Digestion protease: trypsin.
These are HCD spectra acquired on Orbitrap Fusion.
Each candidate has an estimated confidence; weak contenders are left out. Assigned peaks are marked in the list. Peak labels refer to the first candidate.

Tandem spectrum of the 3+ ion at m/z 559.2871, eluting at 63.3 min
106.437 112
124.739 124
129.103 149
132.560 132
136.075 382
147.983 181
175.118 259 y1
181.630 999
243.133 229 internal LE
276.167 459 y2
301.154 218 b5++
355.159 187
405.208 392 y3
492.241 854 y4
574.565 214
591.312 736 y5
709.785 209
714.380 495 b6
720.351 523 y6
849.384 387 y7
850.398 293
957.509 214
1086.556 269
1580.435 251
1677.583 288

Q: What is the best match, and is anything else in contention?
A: KQQESLLEEVSETR
ID confidence: firm

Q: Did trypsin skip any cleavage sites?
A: 1; cleavage was missed after K1.

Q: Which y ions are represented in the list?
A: y1, y2, y3, y4, y5, y6 and y7.